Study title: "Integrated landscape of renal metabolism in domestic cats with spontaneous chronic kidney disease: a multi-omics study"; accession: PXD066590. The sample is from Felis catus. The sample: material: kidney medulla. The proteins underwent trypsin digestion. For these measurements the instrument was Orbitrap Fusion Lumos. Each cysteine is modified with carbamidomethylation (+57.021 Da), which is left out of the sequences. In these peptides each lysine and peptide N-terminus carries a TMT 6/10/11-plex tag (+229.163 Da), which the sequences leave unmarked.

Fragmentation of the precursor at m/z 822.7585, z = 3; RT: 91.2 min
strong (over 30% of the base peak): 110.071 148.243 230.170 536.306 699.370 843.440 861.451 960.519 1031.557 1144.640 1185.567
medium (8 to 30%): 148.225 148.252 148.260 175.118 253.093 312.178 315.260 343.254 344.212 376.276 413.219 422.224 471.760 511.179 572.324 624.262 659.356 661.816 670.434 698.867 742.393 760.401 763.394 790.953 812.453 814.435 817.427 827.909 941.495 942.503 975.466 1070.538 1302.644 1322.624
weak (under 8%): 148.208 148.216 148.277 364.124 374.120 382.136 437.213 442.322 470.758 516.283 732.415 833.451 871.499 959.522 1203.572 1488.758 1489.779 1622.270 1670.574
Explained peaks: 110.071 (Imm-H), 230.170 (cleaved tag), 253.093 (int. HD), 344.212 (b1), 364.124 (int. HDE-H2O), 374.120 (int. DEE), 376.276 (y1), 382.136 (int. HDE), 437.213 (int. AIHD), 511.179 (int. HDEE), 536.306 (y2), 572.324 (b3), 659.356 (b4), 661.816 (y8 2+), 698.867 (b11 2+), 699.370 (y3), 742.393 (b5-H2O), 760.401 (b5), 763.394 (b12 2+), 812.453 (y4), 827.909 (b13 2+), 833.451 (a6), 843.440 (b6-H2O), 861.451 (b6), 941.495 (y5), 942.503 (b7-H2O), 960.519 (b7), 1031.557 (b8), 1070.538 (y6), 1144.640 (b9), 1185.567 (y7), 1322.624 (y8)
Likeliest peptide: NLDSTTVAIHDEEIYCK - 0.99
PTMs: only the fixed ones; Elemental formula: C101[13C]8H174N24[15N]2O36S; Precursor error: +0.9 ppm; Bond coverage: 15 of 16; From protein: Cysteine and glycine-rich protein 2 (CSRP2, A0ABI7WVF4); Position in protein: 55-71; Taxon: Felis catus; Measured neutral mass: 2465.254 Da; Order not fixed by the main ion series: L2-D3